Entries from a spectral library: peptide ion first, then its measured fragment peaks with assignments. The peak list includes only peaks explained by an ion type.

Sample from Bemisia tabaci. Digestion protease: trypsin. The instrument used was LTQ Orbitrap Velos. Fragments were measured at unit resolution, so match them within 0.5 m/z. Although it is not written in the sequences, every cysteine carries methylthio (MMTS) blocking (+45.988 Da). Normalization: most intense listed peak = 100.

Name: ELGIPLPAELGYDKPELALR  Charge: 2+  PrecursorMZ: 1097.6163
605.36 3 b6-H2O
698.40 12 y6
699.48 4 y6 isotope
786.64 28 y14++
826.48 16 y7
827.45 7 y7 isotope
891.66 100 y16++
941.46 3 y8
976.73 12 y18++
1033.32 6 b10
1088.59 22 p-H2O++
1161.48 10 y10
1162.51 7 y10 isotope
1274.53 6 y11
1275.55 4 y11 isotope
1368.43 2 b13
1403.57 3 y12
1404.58 3 y12 isotope
1571.63 21 y14
1572.64 20 y14 isotope
1781.76 21 y16
1782.74 19 y16 isotope
How sure: 90%

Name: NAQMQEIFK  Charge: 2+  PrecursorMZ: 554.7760
186.08 11 b2
297.27 8 b3-NH3
314.37 30 b3
407.47 8 y3
445.26 21 b4
462.41 54 y7++
497.87 32 y8++
536.29 33 y4
546.20 59 p-H2O++
664.34 47 y5
665.31 10 y5 isotope
685.36 7 b6-NH3
702.19 10 b6
795.34 100 y6
796.33 30 y6 isotope
798.28 10 b7-NH3
815.33 17 b7
906.42 7 y7-NH3
923.35 73 y7
924.42 30 y7 isotope
945.27 9 b8-NH3
962.38 8 b8
How sure: 99%

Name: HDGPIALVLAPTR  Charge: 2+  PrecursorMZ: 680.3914
253.19 22 b2
444.36 25 y4
520.22 9 b5
557.29 20 y5
558.45 7 y5 isotope
591.30 11 b6
656.44 23 y6
671.29 100 p-H2O++
704.36 7 b7
769.46 26 y7
803.31 13 b8
804.35 8 b8 isotope
840.47 20 y8
841.47 9 y8 isotope
916.43 16 b9
987.43 10 b10
1050.53 26 y10
1051.62 11 y10 isotope
1107.55 73 y11
1108.51 37 y11 isotope
1222.54 22 y12
1223.55 15 y12 isotope
How sure: 99%

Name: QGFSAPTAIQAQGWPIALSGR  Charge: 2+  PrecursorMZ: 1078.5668
432.41 7 y4
503.27 12 y5
713.43 100 y7
714.45 28 y7 isotope
725.37 9 y14-H2O++
833.64 30 y16++
856.37 11 b9-NH3
873.42 9 b9
899.43 10 y8
900.52 6 y8 isotope
956.45 42 y9
957.44 17 y9 isotope
1001.46 6 b10
1055.45 8 b11-NH3
1069.66 76 p-H2O++
1155.53 27 y11
1156.56 15 y11 isotope
1200.59 8 b12
1240.48 8 b13-NH3
1266.57 7 y12-NH3
1283.57 39 y12
1284.55 28 y12 isotope
1396.60 17 y13
1397.60 11 y13 isotope
1425.51 9 b14-H2O
1426.54 17 b14-NH3
1427.49 8 b14-NH3 isotope
1443.52 20 b14
1444.56 8 b14 isotope
1653.71 6 b16
1665.72 36 y16
1666.73 33 y16 isotope
1837.68 7 b18
How sure: 99%